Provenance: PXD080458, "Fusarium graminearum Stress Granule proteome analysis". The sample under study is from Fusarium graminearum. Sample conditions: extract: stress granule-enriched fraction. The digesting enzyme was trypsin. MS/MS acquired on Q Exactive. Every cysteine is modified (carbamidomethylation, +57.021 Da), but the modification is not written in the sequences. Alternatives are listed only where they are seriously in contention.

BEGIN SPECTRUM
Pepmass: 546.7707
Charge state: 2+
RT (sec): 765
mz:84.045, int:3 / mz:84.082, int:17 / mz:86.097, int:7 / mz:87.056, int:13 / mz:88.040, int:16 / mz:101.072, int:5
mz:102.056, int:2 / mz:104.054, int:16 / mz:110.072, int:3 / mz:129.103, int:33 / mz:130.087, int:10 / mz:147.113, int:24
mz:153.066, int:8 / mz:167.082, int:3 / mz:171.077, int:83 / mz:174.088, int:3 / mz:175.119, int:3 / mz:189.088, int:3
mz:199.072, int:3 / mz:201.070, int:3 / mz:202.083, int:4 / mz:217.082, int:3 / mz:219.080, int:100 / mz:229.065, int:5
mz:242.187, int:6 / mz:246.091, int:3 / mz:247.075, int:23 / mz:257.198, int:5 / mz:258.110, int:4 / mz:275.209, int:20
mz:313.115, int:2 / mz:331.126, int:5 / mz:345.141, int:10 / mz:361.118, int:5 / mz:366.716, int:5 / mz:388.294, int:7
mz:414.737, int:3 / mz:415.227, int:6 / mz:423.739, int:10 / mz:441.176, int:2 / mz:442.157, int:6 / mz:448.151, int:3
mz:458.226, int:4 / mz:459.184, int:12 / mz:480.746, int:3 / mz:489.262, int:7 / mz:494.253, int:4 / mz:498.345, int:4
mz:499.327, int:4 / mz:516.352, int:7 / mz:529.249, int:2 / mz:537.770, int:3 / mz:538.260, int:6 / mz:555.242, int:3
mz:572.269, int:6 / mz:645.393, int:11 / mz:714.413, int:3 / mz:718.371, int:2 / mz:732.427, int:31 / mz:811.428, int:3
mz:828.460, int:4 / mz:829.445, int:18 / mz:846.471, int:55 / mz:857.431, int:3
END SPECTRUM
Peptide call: DMNSEQIKK (firm)
Precursor error: -1.2 ppm
Backbone bonds with an ion: 8 of 8
Protein: Eukaryotic translation initiation factor 3 subunit J (HCR1, A0A2H3FU83)
Position in protein: 208-216
Measured neutral mass: 1091.527 Da
Order taken from the database: none
Explained peaks:
- 84.045: imm E-H2O
- 84.082: imm K-NH3
- 86.097: imm L/I
- 87.056: imm N
- 88.040: a1
- 101.072: imm Q
- 102.056: imm E
- 104.054: imm M
- 129.103: y1-H2O
- 130.087: y1-NH3
- 147.113: y1
- 174.088: internal NS-CO
- 189.088: internal SE-CO
- 199.072: internal SE-H2O
- 202.083: internal NS
- 217.082: internal SE
- 219.080: a2
- 229.065: b2-H2O
- 242.187: internal IK
- 246.091: internal MN
- 247.075: b2
- 257.198: y2-H2O
- 258.110: internal EQ
- 275.209: y2
- 313.115: internal NSE-H2O
- 331.126: internal NSE
- 345.141: internal SEQ
- 361.118: b3
- 366.716: y6^2
- 388.294: y3
- 414.737: y7-H2O^2
- 415.227: y7-NH3^2
- 423.739: y7^2
- 448.151: b4
- 458.226: internal SEQI
- 459.184: internal NSEQ
- 480.746: y8-NH3^2
- 489.262: y8^2
- 498.345: y4-H2O
- 499.327: y4-NH3
- 516.352: y4
- 537.770: parent-H2O^2
- 538.260: parent-NH3^2
- 645.393: y5
- 714.413: y6-H2O
- 732.427: y6
- 828.460: y7-H2O
- 829.445: y7-NH3
- 846.471: y7